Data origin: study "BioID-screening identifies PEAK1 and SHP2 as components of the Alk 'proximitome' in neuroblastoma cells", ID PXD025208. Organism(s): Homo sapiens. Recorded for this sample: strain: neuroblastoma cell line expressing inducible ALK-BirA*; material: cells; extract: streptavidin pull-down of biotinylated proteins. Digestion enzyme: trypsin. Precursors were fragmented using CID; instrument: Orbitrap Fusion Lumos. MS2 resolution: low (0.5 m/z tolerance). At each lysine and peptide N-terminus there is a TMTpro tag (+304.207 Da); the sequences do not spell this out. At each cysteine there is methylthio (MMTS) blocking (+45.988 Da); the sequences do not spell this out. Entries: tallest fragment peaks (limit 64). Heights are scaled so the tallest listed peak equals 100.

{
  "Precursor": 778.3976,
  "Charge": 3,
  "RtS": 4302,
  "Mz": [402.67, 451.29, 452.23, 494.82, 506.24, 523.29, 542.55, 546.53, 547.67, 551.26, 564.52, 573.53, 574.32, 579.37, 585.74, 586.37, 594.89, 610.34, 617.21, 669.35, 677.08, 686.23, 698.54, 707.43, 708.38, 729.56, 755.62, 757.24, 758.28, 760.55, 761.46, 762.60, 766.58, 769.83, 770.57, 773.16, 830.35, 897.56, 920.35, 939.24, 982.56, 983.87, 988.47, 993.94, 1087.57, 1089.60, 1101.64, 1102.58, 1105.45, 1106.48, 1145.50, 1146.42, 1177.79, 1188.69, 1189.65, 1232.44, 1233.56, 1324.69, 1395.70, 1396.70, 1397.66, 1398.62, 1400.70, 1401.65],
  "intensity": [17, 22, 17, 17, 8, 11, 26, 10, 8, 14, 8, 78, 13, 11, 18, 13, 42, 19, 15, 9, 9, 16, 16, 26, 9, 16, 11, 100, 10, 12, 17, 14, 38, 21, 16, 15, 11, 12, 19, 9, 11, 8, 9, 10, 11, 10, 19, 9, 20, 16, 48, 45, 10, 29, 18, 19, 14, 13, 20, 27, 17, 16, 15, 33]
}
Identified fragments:
- y5, 523.29
- y6, 686.23
- y8, 920.35
- y11, 1145.50
- y11²⁺, 573.53
- b3, 610.34
- b4, 707.43
- b7, 988.47
- b8, 1101.64
- b9, 1188.69
- b9²⁺, 594.89
- y5-NH3, 506.24
- b11-H2O, 1324.69
- b12-H2O²⁺, 698.54
- b4+i, 708.38
- b8+i, 1102.58
- b9+i, 1189.65
Best hit: TFGPPPSLSPGAFSYSSSSR
Estimated confidence: fairly high
Lower-ranked matches: n/a
Mass error: +2.1 ppm
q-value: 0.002
From protein: Peripherin (PRPH, P41219)
Location: 20-39
Species: Homo sapiens
Measured neutral mass: 2332.171 Da
Residues whose order the peaks leave open: T1-G3, P5-S7, P10-A12, F13-S14, S16-R20